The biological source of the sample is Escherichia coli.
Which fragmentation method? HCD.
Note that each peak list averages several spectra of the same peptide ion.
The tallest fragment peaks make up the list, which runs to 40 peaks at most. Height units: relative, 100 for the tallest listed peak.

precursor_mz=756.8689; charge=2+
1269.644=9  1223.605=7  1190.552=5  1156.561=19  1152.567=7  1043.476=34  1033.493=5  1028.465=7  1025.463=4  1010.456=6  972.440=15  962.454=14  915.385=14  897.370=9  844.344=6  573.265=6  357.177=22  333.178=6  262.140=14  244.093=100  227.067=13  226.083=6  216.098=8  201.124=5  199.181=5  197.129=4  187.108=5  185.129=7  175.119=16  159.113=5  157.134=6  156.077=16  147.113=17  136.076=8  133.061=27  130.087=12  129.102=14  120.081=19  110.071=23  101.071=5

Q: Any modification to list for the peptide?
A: Yes, modified as follows: a sodium ion in place of a proton on D9.

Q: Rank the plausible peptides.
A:
1. DQLIAGVQDAFADK and a sodium ion in place of a proton (+21.982 Da), position not fixed by the fragments (confidence 99%)

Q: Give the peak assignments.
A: {"imm(Q)": 101.071, "imm(F)": 120.081, "y1-H2O": 129.102, "y1-NH3": 130.087, "y1": 147.113, "internal IA-CO": 157.134, "internal IA": 185.129, "a2": 216.098, "b2-H2O": 226.083, "b2-NH3": 227.067, "b2": 244.093, "y2": 262.140, "y3": 333.178, "b3": 357.177, "b9": 962.454, "y9": 972.440, "y10-H2O": 1025.463, "b10": 1033.493, "y10": 1043.476, "y11": 1156.561, "y12": 1269.644}

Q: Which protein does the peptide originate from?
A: FKBP-type peptidyl-prolyl cis-trans isomerase FkpA (fkpA, P45523), residues 77 to 90.

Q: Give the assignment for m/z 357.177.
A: m/z 357.177 = b3; the first 3 residues (DQL), charge 1+.

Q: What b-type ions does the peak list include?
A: b2, b3, b9 and b10.